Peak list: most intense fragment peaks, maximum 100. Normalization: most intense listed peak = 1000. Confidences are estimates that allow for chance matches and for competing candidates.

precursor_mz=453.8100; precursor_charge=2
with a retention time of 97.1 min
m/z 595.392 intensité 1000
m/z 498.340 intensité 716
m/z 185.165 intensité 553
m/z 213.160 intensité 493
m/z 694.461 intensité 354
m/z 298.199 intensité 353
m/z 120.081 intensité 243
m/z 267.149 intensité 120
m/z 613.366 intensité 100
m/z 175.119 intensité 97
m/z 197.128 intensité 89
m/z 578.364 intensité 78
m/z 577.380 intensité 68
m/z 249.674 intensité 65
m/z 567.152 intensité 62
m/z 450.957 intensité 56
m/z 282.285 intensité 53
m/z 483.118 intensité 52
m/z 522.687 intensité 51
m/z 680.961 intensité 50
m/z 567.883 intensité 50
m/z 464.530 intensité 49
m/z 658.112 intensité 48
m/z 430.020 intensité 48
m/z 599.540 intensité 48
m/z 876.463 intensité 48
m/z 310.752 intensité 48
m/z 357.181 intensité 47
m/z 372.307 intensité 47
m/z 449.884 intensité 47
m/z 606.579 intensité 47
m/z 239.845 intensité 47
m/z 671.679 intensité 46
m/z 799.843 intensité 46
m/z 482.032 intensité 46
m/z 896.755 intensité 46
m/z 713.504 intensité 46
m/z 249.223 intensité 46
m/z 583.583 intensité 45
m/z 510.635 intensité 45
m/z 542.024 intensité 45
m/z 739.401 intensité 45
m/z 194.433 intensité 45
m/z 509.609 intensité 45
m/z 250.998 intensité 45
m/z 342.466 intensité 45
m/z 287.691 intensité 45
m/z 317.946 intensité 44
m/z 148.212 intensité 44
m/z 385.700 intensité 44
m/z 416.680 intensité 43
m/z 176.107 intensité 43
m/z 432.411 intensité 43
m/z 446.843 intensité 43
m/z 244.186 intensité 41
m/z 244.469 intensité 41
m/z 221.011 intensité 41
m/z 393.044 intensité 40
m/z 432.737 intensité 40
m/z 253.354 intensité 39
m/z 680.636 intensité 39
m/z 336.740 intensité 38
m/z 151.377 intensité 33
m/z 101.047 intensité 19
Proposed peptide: LVVPPLLR
Confidence: 95%
PTMs: none
Molecular formula: C44H79N11O9
Precursor mass error: -0.9 ppm
Cleavages seen: 4 of 7
Protein's organism: Chlamydomonas reinhardtii
Residues the ladder does not order: L1-V2, P5-L7
Matched peaks: 595.39 -> y5; 498.34 -> y4; 185.17 -> a2; 213.16 -> b2; 694.46 -> y6; 298.20 -> y5^2+; 175.12 -> y1; 197.13 -> internal-VP; 578.36 -> y5-17; 249.67 -> y4^2+

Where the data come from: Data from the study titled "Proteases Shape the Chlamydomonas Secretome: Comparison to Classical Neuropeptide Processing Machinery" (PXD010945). Source species: Chlamydomonas reinhardtii. Experimental condition: material: soluble secretome of mating gametes; extract: SDS-PAGE gel slice, tryptic digest. Peptides were produced with trypsin as the protease. What were the spectra measured on? Orbitrap Fusion.